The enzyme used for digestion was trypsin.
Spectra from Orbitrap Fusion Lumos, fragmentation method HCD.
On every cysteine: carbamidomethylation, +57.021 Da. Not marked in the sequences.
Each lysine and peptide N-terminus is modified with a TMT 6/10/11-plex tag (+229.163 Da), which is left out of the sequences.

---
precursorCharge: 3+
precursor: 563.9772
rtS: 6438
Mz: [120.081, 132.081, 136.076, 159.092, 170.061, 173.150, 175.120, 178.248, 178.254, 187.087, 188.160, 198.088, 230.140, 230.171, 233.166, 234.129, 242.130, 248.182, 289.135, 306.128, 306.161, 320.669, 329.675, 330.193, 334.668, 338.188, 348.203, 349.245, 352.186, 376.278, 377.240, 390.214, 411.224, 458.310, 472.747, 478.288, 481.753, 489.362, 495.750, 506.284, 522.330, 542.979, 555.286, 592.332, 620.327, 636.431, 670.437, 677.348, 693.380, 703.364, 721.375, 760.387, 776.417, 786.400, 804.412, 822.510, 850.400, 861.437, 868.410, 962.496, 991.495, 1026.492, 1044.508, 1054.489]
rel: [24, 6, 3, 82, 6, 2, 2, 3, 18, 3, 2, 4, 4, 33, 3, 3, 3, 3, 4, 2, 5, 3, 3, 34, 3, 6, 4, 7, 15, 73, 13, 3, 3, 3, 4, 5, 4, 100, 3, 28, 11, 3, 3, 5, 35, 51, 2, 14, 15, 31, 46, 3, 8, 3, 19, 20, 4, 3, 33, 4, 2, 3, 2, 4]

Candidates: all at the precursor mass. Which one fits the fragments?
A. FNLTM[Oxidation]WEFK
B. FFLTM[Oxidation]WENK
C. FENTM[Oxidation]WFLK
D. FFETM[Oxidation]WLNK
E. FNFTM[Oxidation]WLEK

C
Matched b and y ions by option: 2 for A, 2 for B, 10 for C, 2 for D and 2 for E.

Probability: 99%
Peak identities: 376.278 -> y1 +K; 489.362 -> y2 +L; 636.431 -> y3 +F; 822.510 -> y4 +W; 377.240 -> b1 +F; 506.284 -> b2 +E; 620.327 -> b3 +N; 721.375 -> b4 +T; 868.410 -> b5 +M[Oxidation]; 1054.489 -> b6 +W; 703.364 -> b4-H2O; 804.412 -> b5-CH4SO; 850.400 -> b5-H2O; 349.245 -> a1; 478.288 -> a2; 592.332 -> a3; 693.380 -> a4; 1026.492 -> a6; 120.081 -> imm F; 159.092 -> imm W; 230.171 -> tag ion